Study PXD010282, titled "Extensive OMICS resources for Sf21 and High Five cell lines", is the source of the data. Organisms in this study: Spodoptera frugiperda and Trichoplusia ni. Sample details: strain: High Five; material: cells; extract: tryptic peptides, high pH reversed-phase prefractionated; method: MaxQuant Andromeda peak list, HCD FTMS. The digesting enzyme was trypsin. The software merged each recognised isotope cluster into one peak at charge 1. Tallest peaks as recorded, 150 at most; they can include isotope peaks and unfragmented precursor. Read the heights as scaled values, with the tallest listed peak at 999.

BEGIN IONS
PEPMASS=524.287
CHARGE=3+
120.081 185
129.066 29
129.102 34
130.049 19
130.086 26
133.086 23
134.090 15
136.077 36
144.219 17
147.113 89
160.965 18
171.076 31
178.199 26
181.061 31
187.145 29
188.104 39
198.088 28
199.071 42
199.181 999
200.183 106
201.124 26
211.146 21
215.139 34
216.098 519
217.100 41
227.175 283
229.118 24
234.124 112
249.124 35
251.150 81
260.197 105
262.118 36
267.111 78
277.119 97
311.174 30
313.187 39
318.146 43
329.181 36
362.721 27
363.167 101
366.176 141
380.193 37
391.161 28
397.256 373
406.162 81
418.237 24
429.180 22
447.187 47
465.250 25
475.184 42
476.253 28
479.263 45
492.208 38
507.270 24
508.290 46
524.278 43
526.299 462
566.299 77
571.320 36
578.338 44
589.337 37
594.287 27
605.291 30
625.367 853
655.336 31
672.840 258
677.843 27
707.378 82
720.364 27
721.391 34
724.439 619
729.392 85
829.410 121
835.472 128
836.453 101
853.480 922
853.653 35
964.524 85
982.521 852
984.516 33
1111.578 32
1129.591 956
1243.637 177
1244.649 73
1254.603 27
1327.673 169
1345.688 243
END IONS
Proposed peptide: LLTNFEEVVEHLK
Certainty: 99%
Runners-up: -
PTMs: none
Molecular formula: C72H115N17O22
Theoretical neutral mass: 1569.8403 Da
Matched intensity: 87%
Cleavages seen: 12 of 12
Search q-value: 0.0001
From protein: Metaxin-1 isoform X1 (LOC113503601, A0A7E5WMU3)
Protein positions: 61-73
Measured neutral mass: 1569.839 Da
Fragment annotation:
mz,ion
199.181,a2
1129.591,y9
853.480,y7
625.367,y5
982.521,y8
724.439,y6
216.098,int TN
526.299,y4
397.256,y3
227.175,b2
672.840,y11++
120.081,immonium F
1243.637,y10
366.176,int VEH
835.472,y7-H2O
829.410,b7-H2O
234.124,int NF-CO
200.183,a2 13C
260.197,y2
363.167,int TNF
836.453,y7-NH3
277.119,int FE
147.113,y1
729.392,y12++
251.150,int HL
406.162,int FEE
267.111,int EH
1244.649,y10 13C
508.290,y4-H2O
479.263,int VEHL
217.100,int TN 13C
313.187,y5++
188.104,int TN-CO
492.208,int TNFE
380.193,int EHL
589.337,b5
262.118,int NF
571.320,b5-H2O
329.181,int LTN
249.124,int FE-CO
215.139,int LT
129.102,y1-H2O
1111.578,y9-H2O
311.174,int LTN-H2O
187.145,int LT-CO
476.253,int LTNF
391.161,int NFE
198.088,int TN-H2O
362.721,y6++
201.124,int EV-CO
130.086,y1-NH3
229.118,int EV
418.237,y7-H2O++